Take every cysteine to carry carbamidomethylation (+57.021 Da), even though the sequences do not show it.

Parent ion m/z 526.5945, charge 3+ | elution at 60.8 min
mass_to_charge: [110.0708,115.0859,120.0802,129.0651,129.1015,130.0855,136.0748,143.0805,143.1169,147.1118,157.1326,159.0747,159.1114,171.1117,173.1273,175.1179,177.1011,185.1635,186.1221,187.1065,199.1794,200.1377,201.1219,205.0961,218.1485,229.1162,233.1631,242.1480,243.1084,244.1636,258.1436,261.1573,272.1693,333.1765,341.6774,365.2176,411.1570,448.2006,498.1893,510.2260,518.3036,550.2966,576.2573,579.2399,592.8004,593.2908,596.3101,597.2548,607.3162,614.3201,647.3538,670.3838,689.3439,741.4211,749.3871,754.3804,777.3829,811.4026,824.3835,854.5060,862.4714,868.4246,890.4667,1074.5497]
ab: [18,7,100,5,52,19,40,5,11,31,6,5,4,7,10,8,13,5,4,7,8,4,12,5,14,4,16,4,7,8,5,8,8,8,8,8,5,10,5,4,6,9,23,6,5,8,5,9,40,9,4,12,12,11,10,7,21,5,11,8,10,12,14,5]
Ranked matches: {"VSGHESIGGFGGQFAK": "very strong, 99%"}
Mods: none
Calculated monoisotopic mass: 1576.7634 Da
Mass error: -1.1 ppm
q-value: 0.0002
Marked peaks: H immonium at 110.0708, F immonium at 120.0802, y1-H2O at 129.1015, y1-NH3 at 130.0855, IG-CO internal at 143.1169, y1 at 147.1118, a2 at 159.1114, IG internal at 171.1117, GF-CO internal at 177.1011, b2 at 187.1065, y2-H2O at 200.1377, y2-NH3 at 201.1219, GF internal at 205.0961, y2 at 218.1485, GGQ internal at 243.1084, SIG internal at 258.1436, y3 at 365.2176, SGHE internal at 411.1570, b5 at 510.2260, y5 at 550.2966, b6 at 597.2548, y6 at 607.3162, y7 at 754.3804, y8 at 811.4026, b9 at 824.3835, y9 at 868.4246

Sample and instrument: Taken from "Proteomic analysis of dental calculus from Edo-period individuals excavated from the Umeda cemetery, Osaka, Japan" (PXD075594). Sample conditions: organism: Homo sapiens; material: dental calculus (archaeological). For digestion, trypsin was used. Spectra from Q Exactive Plus, fragmentation method HCD.